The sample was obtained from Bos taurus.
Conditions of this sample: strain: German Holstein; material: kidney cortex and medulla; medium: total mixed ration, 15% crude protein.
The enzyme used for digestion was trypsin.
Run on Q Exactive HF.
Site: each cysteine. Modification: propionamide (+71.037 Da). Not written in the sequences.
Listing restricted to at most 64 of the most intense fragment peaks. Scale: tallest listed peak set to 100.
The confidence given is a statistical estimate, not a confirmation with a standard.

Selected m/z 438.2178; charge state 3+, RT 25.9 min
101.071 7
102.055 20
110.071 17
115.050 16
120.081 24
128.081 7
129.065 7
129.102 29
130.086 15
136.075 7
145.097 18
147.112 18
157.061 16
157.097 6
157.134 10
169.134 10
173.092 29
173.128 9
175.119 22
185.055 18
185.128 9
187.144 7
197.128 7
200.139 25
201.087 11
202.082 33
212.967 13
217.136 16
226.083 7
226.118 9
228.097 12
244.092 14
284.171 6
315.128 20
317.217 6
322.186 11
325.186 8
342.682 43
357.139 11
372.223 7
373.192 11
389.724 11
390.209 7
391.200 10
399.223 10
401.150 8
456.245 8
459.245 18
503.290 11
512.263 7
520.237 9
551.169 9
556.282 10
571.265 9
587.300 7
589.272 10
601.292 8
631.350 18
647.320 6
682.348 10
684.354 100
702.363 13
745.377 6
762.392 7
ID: SNAENLPQHFR (prob. 0.99)
Precursor error: -0.3 ppm | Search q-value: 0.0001 | Taxon: Bos taurus | Neutral mass: 1311.632 Da
Fragment annotation:
101.071 7 Imm-Q
102.055 20 Imm-E
110.071 17 Imm-H
115.050 16 unassigned
120.081 24 Imm-F
128.081 7 unassigned
129.065 7 unassigned
129.102 29 unassigned
130.086 15 unassigned
136.075 7 unassigned
145.097 18 unassigned
147.112 18 unassigned
157.061 16 unassigned
157.097 6 unassigned
157.134 10 unassigned
169.134 10 unassigned
173.092 29 unassigned
173.128 9 unassigned
175.119 22 y1
185.055 18 b2-NH3
185.128 9 unassigned
187.144 7 unassigned
197.128 7 unassigned
200.139 25 unassigned
201.087 11 unassigned
202.082 33 b2
212.967 13 unassigned
217.136 16 unassigned
226.083 7 unassigned
226.118 9 unassigned
228.097 12 unassigned
244.092 14 unassigned
284.171 6 unassigned
315.128 20 internal-NAE
317.217 6 unassigned
322.186 11 y2
325.186 8 internal-NLP
342.682 43 y5++
357.139 11 unassigned
372.223 7 unassigned
373.192 11 unassigned
389.724 11 unassigned
390.209 7 unassigned
391.200 10 unassigned
399.223 10 y6++
401.150 8 unassigned
456.245 8 y7++
459.245 18 y3
503.290 11 unassigned
512.263 7 unassigned
520.237 9 unassigned
551.169 9 unassigned
556.282 10 y9++
571.265 9 unassigned
587.300 7 y4
589.272 10 unassigned
601.292 8 unassigned
631.350 18 unassigned
647.320 6 unassigned
682.348 10 unassigned
684.354 100 y5
702.363 13 unassigned
745.377 6 unassigned
762.392 7 unassigned